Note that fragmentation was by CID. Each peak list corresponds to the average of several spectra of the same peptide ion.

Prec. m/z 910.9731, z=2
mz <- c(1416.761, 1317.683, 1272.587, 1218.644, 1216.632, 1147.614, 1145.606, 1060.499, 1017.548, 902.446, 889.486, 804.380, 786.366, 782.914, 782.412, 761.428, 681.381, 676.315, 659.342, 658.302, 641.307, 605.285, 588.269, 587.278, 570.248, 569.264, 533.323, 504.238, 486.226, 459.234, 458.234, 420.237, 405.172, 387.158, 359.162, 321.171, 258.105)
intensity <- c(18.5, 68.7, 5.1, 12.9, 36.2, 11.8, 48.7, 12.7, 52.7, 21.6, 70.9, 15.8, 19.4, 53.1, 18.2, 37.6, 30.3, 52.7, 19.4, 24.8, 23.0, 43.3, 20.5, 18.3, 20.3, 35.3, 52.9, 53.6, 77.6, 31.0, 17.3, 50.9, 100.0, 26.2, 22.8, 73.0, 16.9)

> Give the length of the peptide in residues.
A total of 16 residues.

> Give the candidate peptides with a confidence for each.
EQFVTAQQQDLLVSSK
Match confidence: 99%

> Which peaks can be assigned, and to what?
{"y3": 321.171, "y4": 420.237, "y5": 533.323, "y7": 761.428, "y8": 889.486, "y9": 1017.548, "y10": 1145.606, "y11": 1216.632, "y12": 1317.683, "y12^2+": 659.342, "y13": 1416.761, "y14^2+": 782.412, "b2": 258.105, "b3": 405.172, "b4": 504.238, "b5": 605.285, "b6": 676.315, "b7": 804.380, "b9": 1060.499, "b3-H2O": 387.158, "b4-H2O": 486.226, "b5-H2O": 587.278, "b5-NH3": 588.269, "b6-H2O": 658.302, "b7-H2O": 786.366, "parent-NH3^2+": 902.446}

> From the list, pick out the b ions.
b2, b3, b4, b5, b6, b7 and b9.

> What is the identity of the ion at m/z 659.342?
m/z 659.342 is y12^2+: the last 12 residues (TAQQQDLLVSSK), charge 2+.

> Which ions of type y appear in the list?
y3, y4, y5, y7, y8, y9, y10, y11, y12, y13 and y14.